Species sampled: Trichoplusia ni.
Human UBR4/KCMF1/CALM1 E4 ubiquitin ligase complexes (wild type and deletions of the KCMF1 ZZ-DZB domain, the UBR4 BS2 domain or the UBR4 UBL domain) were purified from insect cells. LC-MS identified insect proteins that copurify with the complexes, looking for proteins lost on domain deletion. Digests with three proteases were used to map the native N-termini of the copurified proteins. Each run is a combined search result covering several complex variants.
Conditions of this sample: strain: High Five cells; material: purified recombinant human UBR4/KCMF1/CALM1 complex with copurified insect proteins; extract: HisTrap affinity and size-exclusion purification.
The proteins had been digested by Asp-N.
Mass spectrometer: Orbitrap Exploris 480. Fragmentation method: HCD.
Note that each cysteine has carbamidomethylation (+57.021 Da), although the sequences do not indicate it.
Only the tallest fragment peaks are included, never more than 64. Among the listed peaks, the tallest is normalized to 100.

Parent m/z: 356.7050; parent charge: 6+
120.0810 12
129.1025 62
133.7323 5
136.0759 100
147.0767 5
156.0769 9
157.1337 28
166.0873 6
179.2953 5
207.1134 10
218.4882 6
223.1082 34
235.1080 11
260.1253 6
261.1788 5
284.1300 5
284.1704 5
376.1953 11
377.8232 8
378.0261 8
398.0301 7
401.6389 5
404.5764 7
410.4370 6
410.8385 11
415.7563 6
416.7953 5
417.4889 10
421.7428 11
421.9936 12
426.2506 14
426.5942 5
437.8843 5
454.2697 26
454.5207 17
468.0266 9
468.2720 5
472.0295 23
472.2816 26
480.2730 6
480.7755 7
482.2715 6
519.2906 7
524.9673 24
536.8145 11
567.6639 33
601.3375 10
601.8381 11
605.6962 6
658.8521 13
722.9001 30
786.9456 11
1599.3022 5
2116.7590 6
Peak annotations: 376.20 = y3 +SNR | 415.76 = y7^2+ | 480.27 = y8^2+ +E | 536.81 = y9^2+ +L | 601.34 = y10^2+ +E | 658.85 = y11^2+ +D | 722.90 = y12^2+ +K | 482.27 = y12^3+ | 786.95 = y13^2+ +K | 524.97 = y13^3+ | 567.66 = y14^3+ +K | 223.11 = a2 | 136.08 = imm. Y | 480.78 = y8^2+ isotope | 601.84 = y10^2+ isotope
Top hit: SYAIKKKDELERVAKSNR, very strong
Matched intensity: 42%
Cleavages seen: 9 of 17
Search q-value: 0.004
From protein: Ribosomal protein S5 (LOC113492600, Q4VM05)
Residues: 202-219
Observed mass: 2134.186 Da
Cleavage: one end was not made by the enzyme
Residues whose order the peaks leave open: S1-I4, R12-K15, S16-R18